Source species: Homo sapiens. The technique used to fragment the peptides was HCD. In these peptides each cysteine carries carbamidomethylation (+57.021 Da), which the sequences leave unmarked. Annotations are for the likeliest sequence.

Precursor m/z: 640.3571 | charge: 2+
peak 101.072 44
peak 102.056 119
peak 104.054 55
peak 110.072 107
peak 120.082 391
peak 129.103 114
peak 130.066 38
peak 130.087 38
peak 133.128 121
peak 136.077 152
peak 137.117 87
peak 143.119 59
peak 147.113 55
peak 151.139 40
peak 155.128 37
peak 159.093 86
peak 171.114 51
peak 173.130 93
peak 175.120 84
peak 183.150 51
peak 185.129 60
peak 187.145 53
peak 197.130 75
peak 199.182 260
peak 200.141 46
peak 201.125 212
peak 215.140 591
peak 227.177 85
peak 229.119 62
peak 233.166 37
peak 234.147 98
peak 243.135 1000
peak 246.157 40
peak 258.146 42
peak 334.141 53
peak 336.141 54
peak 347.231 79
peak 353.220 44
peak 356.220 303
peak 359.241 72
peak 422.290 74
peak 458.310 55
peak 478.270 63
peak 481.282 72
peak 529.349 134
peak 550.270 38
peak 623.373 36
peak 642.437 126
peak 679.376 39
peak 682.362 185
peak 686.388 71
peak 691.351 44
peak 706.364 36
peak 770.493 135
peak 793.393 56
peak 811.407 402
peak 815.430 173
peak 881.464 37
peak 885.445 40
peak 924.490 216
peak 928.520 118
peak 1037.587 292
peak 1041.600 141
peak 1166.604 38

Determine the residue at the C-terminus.
K, that is, lysine.

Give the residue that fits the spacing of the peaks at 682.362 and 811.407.
Between the peaks lies a gap of 129.045, matching glutamate (E), for which the residue mass is 129.043.

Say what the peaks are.
147.113 y1 +K | 234.147 y2 +S | 347.231 y3 +L | 478.270 y4 +M | 682.362 y6 +GF | 811.407 y7 +E | 924.490 y8 +I | 243.135 b2 +LE | 356.220 b3 +L | 129.103 y1-H2O | 130.087 y1-NH3 | 793.393 y7-H2O | 215.140 a2 | 173.130 internal LS-CO | 199.182 internal LI-CO | 201.125 internal LS | 227.177 internal LI | 334.141 internal EGF | 336.141 internal GFM | 102.056 imm(E) | 104.054 imm(M) | 120.082 imm(F)

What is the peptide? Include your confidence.
1. LELIEGFMLSK (prob. 0.99)

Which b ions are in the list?
b2 and b3.

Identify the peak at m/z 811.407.
The identity of the m/z 811.407 peak is y7: the last 7 residues (EGFMLSK), charge 1+.